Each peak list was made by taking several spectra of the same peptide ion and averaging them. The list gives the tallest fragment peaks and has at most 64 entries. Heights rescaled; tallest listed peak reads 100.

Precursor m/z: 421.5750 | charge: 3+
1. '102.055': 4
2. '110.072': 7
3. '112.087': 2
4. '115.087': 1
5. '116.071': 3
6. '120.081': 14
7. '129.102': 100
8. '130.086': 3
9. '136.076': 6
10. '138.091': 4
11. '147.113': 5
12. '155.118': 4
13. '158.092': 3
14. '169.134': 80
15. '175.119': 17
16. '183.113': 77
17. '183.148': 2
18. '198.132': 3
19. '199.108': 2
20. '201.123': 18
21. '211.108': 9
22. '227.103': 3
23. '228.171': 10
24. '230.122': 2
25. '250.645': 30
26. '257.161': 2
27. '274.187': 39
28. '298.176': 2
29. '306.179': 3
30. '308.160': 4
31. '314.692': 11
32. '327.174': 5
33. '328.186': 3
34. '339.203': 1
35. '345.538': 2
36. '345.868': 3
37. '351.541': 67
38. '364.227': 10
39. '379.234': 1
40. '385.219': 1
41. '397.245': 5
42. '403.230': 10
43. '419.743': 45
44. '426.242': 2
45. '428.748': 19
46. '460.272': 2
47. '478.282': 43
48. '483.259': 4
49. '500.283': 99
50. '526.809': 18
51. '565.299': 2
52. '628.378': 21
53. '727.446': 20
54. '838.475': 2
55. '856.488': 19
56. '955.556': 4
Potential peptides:
* E(pyro)VPVEVKPEVR, 99%
Mods: cyclisation to pyroglutamate on E1; Molecular formula: C57H95N15O17; Calculated mass: 1261.7030 Da; Explained intensity: 69%; Bonds covered: 9 of 10; Protein: Autonomous glycyl radical cofactor (grcA, P68066); Order taken from the database: E1-V2
Peaks accounted for: 102.055 imm(E), 112.087 imm(R-NH3), 158.092 y1-NH3+, 175.119 y1+, 183.113 a2+, 199.108 internal PE-CO, 211.108 b2+, 227.103 internal PE, 228.171 internal VK, 250.645 y4++, 257.161 y2-NH3+, 274.187 y2+, 306.179 y5-NH3++, 308.160 b3+, 314.692 y5++, 328.186 internal VEV, 351.541 y9+++, 364.227 y6++, 385.219 y3-H2O+, 403.230 y3+, 419.743 y7-H2O++, 428.748 y7++, 478.282 y8++, 483.259 y4-NH3+, 500.283 y4+, 526.809 y9++, 628.378 y5+, 727.446 y6+, 838.475 y7-H2O+, 856.488 y7+, 955.556 y8+

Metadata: Sample species: Escherichia coli. Fragmentation technique: HCD.